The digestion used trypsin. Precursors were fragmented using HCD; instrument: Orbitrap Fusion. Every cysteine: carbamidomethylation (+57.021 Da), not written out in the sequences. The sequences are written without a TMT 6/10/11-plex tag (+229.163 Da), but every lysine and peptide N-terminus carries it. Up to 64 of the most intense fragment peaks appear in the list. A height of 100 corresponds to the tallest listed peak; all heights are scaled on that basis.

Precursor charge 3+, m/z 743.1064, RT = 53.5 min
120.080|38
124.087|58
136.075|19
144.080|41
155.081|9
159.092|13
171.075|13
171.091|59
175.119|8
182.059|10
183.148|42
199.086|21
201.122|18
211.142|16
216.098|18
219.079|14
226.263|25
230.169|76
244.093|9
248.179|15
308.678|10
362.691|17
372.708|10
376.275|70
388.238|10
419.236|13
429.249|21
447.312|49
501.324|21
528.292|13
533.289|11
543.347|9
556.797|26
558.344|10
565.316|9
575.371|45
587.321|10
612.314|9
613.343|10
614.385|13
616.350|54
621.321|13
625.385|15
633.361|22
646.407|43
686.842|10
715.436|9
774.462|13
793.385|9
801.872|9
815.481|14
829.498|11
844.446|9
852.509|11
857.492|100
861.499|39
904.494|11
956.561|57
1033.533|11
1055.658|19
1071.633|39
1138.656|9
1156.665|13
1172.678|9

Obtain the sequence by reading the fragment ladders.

The precursor ion (m/z 743.1064, charge 3+) has a neutral mass of 2226.297 Da.

y series, read from the C-terminus, beginning at water plus a proton (19.018):
y1 376.275: +357.257 = K(+229.16)
y2 447.312: +71.037 = A
y3 575.371: +128.059 = Q
y4 646.407: +71.036 = A
y5 774.462: +128.055 = Q
y6 861.499: +87.037 = S
y8 1071.633: +210.134 = a gap that could be L/I + P
y9 1172.678: +101.045 = T
Delta mass, final y ion to intact peptide (MH+): 1054.63 = a stretch of undetermined residues

b fragments, read from the N-terminus, starting with one proton (1.007):
b2 388.238: +387.231 = a gap that could be A + S, or G + T, after taking off the terminal +229.16
b3 501.324: +113.086 = L/I
b4 616.350: +115.026 = D
b6 857.492: +241.142 = a gap that could be L/I + Q
b7 956.561: +99.069 = V
b9 1156.665: +200.104 = a gap that could be L/I + S, or T + V

Joining the ladders at b 956.561 and y 1172.678: 99.07 = V

Combined: [gap 387.231]LD[gap 241.142]VVT[gap 210.134]SQAQAK. These steps give only the mass of each gap. Read L as L or I.

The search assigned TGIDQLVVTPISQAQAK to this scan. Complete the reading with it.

[+229.1629]-TG accounts for the 387.231 gap (calc. 387.232).
QL accounts for the 241.142 gap (calc. 241.143).
PI accounts for the 210.134 gap (calc. 210.137).
Calculated mass 2226.299 Da; observed 2226.297 Da.

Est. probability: 0.99
Fragment ions: b6 at 857.49, tag ion at 230.17, y1 at 376.28, b7 at 956.56, b4 at 616.35, y2 at 447.31, y3 at 575.37, y4 at 646.41, y6 at 861.50, y8 at 1071.63, b3 at 501.32, y5 at 774.46, b9 at 1156.67, a6 at 829.50, y3-NH3 at 558.34, b2 at 388.24, b9-H2O at 1138.66, y9 at 1172.68